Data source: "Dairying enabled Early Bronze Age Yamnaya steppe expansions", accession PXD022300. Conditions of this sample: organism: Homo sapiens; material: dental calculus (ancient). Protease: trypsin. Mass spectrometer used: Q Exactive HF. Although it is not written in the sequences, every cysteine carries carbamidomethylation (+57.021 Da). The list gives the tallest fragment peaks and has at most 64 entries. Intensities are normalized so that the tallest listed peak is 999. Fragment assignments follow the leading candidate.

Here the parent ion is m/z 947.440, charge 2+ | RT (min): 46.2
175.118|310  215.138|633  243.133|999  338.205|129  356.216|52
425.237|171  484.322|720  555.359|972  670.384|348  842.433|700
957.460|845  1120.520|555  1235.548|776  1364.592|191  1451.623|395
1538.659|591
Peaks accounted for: 175.118 y1 +R; 484.322 y4 +PVI; 555.359 y5 +A; 670.384 y6 +D; 842.433 y8 +GD; 957.460 y9 +D; 1120.520 y10 +Y; 1235.548 y11 +D; 1364.592 y12 +Q[Deamidated]; 1451.623 y13 +S; 1538.659 y14 +S; 243.133 b2 +EL; 356.216 b3 +L; 338.205 b3-H2O; 425.237 b4-H2O; 215.138 a2
Sequence: ELLSSQ[Deamidated]DYDGDDAPVIR
Chance of being right: 99%
Chemical formula: C80H124N20O33 | Monoisotopic mass: 1892.8640 Da | Intensity explained: 100% | Cleavages seen: 12 of 16 | Neutral mass: 1892.865 Da | Order not shown by the fragments: E1-L2, G10-D11, P14-I16